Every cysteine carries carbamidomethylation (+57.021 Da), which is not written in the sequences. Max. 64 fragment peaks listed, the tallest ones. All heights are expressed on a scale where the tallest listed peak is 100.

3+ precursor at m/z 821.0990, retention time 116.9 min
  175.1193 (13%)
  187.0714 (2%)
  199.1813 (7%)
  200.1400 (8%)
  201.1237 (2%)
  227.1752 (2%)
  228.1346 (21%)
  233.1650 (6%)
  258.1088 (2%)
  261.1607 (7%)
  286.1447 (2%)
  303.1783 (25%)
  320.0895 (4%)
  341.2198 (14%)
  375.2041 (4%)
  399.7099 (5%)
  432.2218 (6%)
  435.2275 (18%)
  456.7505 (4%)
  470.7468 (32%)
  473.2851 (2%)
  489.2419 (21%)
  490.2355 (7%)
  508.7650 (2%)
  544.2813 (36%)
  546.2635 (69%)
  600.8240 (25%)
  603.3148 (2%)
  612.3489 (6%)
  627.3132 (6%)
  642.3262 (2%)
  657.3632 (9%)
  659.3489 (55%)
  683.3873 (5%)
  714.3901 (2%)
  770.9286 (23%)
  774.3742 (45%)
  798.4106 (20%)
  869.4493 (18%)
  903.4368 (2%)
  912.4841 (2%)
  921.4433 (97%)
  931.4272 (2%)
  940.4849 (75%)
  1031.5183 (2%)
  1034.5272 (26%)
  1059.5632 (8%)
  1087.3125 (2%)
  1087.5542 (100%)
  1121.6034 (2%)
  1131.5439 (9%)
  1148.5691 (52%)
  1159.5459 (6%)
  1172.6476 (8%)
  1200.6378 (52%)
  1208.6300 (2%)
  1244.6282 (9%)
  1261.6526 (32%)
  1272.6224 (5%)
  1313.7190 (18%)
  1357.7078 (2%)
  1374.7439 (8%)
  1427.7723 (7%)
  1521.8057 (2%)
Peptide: RLGGEVADAAFIINLFDLGGEQR
Est. probability: 0.99
Formula: C109H173N31O34; Monoisotopic mass: 2460.2761 Da; Precursor error: -0.4 ppm; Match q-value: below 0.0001; From protein: Adenine phosphoribosyltransferase (apt, Q8XD48); Residues: 144-166; Protein's organism: Escherichia coli; Measured neutral mass: 2460.275 Da
Peak labels:
175.1193 → y1
187.0714 → int. GE
199.1813 → int. II-CO
200.1400 → int. IN-CO
227.1752 → int. II
228.1346 → int. IN
233.1650 → int. FI-CO
258.1088 → int. EQ
261.1607 → int. FI
303.1783 → y2
341.2198 → int. IIN
375.2041 → int. NLF
399.7099 → b8++
432.2218 → y3
435.2275 → b9++
470.7468 → b10++
489.2419 → y4
508.7650 → y9-H2O++
544.2813 → b11++
546.2635 → y5
600.8240 → b12++
612.3489 → b6
642.3262 → y6-NH3
657.3632 → b13++
659.3489 → y6
683.3873 → b7
714.3901 → b14++
770.9286 → b15++
774.3742 → y7
798.4106 → b8
869.4493 → b9
903.4368 → y8-H2O
921.4433 → y8
940.4849 → b10
1034.5272 → y9
1059.5632 → a11
1087.5542 → b11
1131.5439 → y10-NH3
1148.5691 → y10
1172.6476 → a12
1200.6378 → b12
1244.6282 → y11-NH3
1261.6526 → y11
1313.7190 → b13
1357.7078 → y12-NH3
1374.7439 → y12
1427.7723 → b14
1521.8057 → y13

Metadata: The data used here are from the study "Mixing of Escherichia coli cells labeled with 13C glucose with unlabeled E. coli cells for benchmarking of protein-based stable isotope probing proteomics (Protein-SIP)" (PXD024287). The sample was obtained from Escherichia coli. Sample details: strain: K-12; material: cell pellet; medium: M9 minimal medium with glucose. The peptides come from proteins digested with trypsin. Spectra from Q Exactive Plus, fragmentation method HCD.